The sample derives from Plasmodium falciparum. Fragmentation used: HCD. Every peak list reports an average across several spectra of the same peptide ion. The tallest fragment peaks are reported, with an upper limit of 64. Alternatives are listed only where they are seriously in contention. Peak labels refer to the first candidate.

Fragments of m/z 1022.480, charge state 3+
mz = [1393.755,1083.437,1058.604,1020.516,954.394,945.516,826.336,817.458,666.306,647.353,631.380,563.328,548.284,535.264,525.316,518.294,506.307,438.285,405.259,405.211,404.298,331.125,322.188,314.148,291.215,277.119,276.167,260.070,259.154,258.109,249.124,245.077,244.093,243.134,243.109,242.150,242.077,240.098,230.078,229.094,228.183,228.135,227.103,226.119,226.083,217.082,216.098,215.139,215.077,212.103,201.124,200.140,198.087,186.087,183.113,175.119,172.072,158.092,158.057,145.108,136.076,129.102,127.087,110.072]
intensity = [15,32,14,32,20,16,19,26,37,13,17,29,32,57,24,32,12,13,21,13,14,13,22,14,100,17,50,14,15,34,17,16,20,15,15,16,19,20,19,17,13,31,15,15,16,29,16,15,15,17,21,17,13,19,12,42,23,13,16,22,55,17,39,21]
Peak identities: 175.119 [y1] | 276.167 [y2] | 405.211 [y3] | 518.294 [y4] | 631.380 [y5] | 817.458 [y6] | 945.516 [y7] | 1058.604 [y8] | 1393.755 [y11] | 259.154 [b1] | 535.264 [b3] | 666.306 [b4] | 826.336 [b5] | 954.394 [b6] | 1083.437 [b7] | 158.092 [y1-NH3] | 314.148 [int QNA] | 145.108 [cleaved tag]
Putative peptide: (+144.10)-NFEMC(+57.02)QEFEQNASTFLQWILETR (0.99)
Calculated mass: 3064.4181 Da; Intensity explained: 31%; Order not shown by the fragments: F2-E3, F8-A12, S13-F15